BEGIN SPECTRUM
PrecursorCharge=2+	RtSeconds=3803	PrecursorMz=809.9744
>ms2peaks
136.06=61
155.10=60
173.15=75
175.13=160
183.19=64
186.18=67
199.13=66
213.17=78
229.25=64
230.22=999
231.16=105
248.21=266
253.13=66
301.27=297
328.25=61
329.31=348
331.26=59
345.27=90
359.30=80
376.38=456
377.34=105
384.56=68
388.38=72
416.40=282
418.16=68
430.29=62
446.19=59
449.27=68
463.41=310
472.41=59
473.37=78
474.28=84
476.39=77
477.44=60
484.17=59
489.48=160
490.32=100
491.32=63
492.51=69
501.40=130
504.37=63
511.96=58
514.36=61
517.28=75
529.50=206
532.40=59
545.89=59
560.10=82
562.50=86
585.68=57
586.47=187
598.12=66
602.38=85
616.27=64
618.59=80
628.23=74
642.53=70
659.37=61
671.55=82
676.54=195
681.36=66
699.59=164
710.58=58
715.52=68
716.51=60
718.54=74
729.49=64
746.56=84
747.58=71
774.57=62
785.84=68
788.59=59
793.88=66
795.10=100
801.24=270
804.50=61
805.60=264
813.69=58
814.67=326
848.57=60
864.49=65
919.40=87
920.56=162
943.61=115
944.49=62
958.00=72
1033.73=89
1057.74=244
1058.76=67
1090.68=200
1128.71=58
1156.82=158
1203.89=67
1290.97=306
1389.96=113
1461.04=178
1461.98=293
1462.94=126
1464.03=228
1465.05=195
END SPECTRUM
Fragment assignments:
- 376.38: y1 +K[TMT6plex]
- 463.41: y2 +S
- 562.50: y3 +V
- 676.54: y4 +N
- 805.60: y5 +E
- 920.56: y6 +D
- 1033.73: y7 +L
- 1090.68: y8 +G
- 545.89: y8 2+
- 1203.89: y9 +L
- 602.38: y9 2+
- 1290.97: y10 +S
- 329.31: b1 +[TMT6plex]-V
- 416.40: b2 +S
- 529.50: b3 +L
- 586.47: b4 +G
- 699.59: b5 +L
- 814.67: b6 +D
- 943.61: b7 +E
- 1057.74: b8 +N
- 1156.82: b9 +V
- 359.30: y1-NH3
- 788.59: y5-NH3
- 301.27: a1
- 388.38: a2
- 501.40: a3
- 671.55: a5
- 801.24: precursor-H2O 2+
- 377.34: y1 M+1
- 944.49: b7 M+1
- 1058.76: b8 M+1
Potential peptides:
1. [TMT6plex]-VSLGLDENVSK[TMT6plex], 99%
Formula: C65[13C]8H125N15[15N]2O23 | Precursor error: -0.1 ppm | Matched intensity: 45% | Taxon: Homo sapiens | Order not fixed by the main ion series: none

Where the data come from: Source organism: Homo sapiens. The peptides come from proteins digested with trypsin. Fragmentation was carried out by HCD, with Orbitrap Fusion as the instrument. The fragment scans are low resolution (about ±0.5 m/z).